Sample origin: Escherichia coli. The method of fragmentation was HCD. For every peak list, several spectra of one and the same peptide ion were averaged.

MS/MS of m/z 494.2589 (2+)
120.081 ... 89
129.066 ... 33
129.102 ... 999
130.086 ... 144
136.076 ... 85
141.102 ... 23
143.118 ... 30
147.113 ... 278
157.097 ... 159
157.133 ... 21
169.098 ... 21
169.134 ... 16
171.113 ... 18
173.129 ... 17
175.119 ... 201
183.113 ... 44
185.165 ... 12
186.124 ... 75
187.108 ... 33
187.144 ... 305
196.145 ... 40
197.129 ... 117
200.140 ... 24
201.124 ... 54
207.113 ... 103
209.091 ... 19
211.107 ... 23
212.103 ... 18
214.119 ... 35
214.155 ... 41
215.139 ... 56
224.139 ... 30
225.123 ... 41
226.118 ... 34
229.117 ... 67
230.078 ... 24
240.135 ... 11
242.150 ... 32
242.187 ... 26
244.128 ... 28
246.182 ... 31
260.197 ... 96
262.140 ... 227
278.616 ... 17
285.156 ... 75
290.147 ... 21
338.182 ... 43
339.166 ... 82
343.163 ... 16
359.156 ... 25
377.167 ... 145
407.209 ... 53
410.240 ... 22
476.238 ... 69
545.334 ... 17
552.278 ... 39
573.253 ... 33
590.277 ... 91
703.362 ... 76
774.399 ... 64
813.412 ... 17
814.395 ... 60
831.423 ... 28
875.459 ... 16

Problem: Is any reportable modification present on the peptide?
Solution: None to report.

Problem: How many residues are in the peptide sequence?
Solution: Number of residues: 9.

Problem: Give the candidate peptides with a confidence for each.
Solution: GVQLNVDDK, probability 0.99

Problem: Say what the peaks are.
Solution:
147.113,y1
262.140,y2
377.167,y3
476.238,y4
590.277,y5
703.362,y6
831.423,y7
157.097,b2
285.156,b3
130.086,y1-17
244.128,y2-18
359.156,y3-18
573.253,y5-17
813.412,y7-18
814.395,y7-17
407.209,y7-18(2+)
129.102,a2
186.124,internal NV-28
214.119,internal NV
214.155,internal QL-28
242.150,internal QL